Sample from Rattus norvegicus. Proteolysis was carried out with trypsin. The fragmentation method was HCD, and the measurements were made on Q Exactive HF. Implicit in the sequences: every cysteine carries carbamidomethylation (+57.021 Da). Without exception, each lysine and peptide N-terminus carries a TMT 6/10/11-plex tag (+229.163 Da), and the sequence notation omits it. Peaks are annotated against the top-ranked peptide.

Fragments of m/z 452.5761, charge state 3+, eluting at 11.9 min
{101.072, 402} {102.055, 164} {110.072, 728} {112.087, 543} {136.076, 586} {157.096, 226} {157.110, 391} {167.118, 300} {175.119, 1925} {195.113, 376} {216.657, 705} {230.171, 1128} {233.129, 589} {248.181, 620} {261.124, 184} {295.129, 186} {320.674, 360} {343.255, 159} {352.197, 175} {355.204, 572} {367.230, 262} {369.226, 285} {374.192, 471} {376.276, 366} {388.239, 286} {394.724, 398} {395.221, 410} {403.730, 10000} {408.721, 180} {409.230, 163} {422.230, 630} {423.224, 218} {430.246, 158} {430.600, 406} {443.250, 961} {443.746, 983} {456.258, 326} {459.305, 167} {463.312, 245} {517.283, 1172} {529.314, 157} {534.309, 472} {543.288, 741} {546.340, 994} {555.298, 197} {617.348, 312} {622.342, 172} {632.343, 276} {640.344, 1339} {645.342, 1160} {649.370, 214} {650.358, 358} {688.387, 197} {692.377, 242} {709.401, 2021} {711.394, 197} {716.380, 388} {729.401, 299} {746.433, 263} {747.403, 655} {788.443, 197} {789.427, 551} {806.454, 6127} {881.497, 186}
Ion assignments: 175.119: y1 | 640.344: y6 | 517.283: b3 | 645.342: b4 | 230.171: whole tag | 543.288: y5 | 112.087: Imm-R-NH3 | 101.072: Imm-Q | 157.110: y1-H2O | 716.380: b5 | 320.674: y6^2+ | 456.258: y4 | 617.348: a4 | 388.239: b2 | 369.226: y3 | 688.387: a5 | 352.197: y3-NH3 | 102.055: Imm-E
Candidates, best first:
1. TGEQAPSSPPR (prob. 0.99)
Modifications: only the fixed ones
Molecular formula: C54[13C]4H95N16[15N]O20
Precursor error: +1.5 ppm
Bond coverage: 8 of 10
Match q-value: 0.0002
Observed mass: 1354.706 Da
Residues whose order the peaks leave open: T1-G2